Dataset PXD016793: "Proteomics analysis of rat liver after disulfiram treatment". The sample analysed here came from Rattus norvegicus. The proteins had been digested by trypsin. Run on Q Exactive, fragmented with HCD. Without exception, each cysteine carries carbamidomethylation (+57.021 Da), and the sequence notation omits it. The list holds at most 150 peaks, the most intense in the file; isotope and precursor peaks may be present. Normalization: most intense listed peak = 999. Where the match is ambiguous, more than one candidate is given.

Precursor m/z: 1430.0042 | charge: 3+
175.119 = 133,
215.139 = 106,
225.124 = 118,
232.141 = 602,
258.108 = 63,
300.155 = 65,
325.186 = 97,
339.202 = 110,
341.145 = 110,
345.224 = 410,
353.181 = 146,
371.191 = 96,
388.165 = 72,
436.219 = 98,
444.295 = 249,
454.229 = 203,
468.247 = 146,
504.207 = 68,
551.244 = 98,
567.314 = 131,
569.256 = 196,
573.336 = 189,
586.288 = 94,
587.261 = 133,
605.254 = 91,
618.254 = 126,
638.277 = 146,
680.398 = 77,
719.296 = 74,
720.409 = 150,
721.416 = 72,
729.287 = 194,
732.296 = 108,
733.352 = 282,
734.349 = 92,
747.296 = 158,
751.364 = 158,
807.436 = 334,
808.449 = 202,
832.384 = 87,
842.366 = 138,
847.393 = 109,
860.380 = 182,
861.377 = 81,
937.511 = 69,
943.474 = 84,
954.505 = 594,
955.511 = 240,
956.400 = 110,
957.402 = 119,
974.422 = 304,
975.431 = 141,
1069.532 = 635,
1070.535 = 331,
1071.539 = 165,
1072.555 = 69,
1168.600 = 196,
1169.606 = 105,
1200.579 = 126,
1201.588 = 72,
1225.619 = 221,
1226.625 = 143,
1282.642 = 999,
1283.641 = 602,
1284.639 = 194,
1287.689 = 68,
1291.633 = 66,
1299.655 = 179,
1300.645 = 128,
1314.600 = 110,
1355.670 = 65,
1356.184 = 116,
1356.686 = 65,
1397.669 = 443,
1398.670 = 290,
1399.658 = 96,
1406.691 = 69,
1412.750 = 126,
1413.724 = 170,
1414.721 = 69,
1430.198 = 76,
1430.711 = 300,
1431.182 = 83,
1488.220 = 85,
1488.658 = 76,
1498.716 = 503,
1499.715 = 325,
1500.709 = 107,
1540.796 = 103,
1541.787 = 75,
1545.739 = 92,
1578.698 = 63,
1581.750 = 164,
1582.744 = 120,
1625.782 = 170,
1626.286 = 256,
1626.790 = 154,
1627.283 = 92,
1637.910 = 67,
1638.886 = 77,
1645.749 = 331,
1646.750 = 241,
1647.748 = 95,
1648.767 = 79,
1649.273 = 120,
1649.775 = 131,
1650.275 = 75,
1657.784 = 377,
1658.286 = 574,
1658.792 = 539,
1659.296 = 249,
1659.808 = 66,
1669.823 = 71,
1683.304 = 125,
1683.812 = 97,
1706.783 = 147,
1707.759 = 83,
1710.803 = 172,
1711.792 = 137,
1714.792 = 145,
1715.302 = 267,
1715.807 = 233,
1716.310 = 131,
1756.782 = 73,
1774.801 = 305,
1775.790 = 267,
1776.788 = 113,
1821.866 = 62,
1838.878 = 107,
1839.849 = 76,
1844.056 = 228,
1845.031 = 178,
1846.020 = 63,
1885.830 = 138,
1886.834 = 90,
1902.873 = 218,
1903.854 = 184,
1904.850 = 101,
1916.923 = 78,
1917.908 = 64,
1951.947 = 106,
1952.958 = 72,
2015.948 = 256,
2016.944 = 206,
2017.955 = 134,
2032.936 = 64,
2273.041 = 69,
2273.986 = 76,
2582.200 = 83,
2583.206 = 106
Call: ELGATDCINPQDYTKPIQEVLQEM[+15.9949]TDGGVDFSFEVIGR (99%)
Error: -1.9 ppm
Backbone bonds with an ion: 27 of 37
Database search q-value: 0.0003
Neutral mass: 4286.991 Da
Ion assignments: 175.119: y1 | 215.139: a2 | 225.124: b2-H2O | 232.141: y2 | 258.108: QE internal | 300.155: b3 | 325.186: INP internal | 339.202: PIQ internal | 341.145: PQD internal | 345.224: y3 | 353.181: b4-H2O | 371.191: b4 | 388.165: CIN internal | 444.295: y4 | 454.229: b5-H2O | 468.247: PIQE internal | 504.207: PQDY internal | 567.314: PIQEV internal | 569.256: b6-H2O | 573.336: y5 | 587.261: b6 | 605.254: PQDYT internal | 680.398: PIQEVL internal | 720.409: y6 | 721.416: y6 iso1 | 729.287: b7-H2O | 733.352: PQDYTK internal | 734.349: PQDYTK internal iso1 | 747.296: b7 | 807.436: y7 | 832.384: a8 | 842.366: b8-H2O | 860.380: b8 | 861.377: b8 iso1 | 954.505: y8 | 955.511: y8 iso1 | 956.400: b9-H2O | 957.402: b9-NH3 | 974.422: b9 | 975.431: b9 iso1 | 1069.532: y9 | 1070.535: y9 iso1 | 1071.539: y9 iso2 | 1168.600: y10 | 1169.606: y10 iso1 | 1225.619: y11 | 1226.625: y11 iso1 | 1282.642: y12 | 1283.641: y12 iso1 | 1284.639: y12 iso2 | 1291.633: y23^2+ | 1355.670: y24^2+ | 1397.669: y13 | 1398.670: y13 iso1 | 1498.716: y14 | 1499.715: y14 iso1 | 1500.709: y14 iso2 | 1578.698: b14 | 1581.750: y15-CH4SO | 1582.744: y15-CH4SO iso1 | 1645.749: y15 | 1646.750: y15 iso1 | 1647.748: y15 iso2 | 1657.784: y29^2+ | 1658.286: y29^2+ iso1 | 1658.792: y29^2+ iso2 | 1659.296: y29^2+ iso3 | 1706.783: b15 | 1710.803: y16-CH4SO | 1711.792: y16-CH4SO iso1 | 1714.792: y30^2+ | 1715.302: y30^2+ iso1 | 1715.807: y30^2+ iso2 | 1716.310: y30^2+ iso3 | 1756.782: y16-H2O | 1774.801: y16 | 1775.790: y16 iso1 | 1776.788: y16 iso2 | 1885.830: y17-NH3 | 1886.834: y17-NH3 iso1 | 1902.873: y17 | 1916.923: b17 | 1951.947: y18-CH4SO | 1952.958: y18-CH4SO iso1 | 2015.948: y18 | 2016.944: y18 iso1 | 2017.955: y18 iso2 | 2273.041: b20